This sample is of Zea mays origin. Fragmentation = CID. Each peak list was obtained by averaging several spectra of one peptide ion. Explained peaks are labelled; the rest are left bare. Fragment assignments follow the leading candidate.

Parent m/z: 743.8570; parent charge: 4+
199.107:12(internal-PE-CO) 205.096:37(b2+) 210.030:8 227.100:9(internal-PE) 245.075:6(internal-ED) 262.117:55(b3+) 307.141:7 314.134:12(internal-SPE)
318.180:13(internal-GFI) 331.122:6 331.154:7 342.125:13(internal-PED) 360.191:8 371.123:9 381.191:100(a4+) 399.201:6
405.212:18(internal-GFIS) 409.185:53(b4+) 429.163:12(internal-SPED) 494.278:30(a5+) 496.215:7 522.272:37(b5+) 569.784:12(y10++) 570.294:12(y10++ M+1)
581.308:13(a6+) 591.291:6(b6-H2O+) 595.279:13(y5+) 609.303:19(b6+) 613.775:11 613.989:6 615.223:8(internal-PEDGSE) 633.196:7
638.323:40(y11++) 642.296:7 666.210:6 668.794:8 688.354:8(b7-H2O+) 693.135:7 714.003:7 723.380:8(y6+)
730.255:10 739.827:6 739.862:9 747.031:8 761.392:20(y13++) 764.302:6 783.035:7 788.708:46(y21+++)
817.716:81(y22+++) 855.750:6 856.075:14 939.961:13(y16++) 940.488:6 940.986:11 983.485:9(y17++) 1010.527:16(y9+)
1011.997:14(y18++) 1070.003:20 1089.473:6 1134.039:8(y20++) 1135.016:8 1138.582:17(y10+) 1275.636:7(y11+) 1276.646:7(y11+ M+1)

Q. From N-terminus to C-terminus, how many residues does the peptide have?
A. It has 27 residues.

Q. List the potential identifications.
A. GFGFISPEDGSEDLFVHQSSIKSEGFR
Confidence: 99%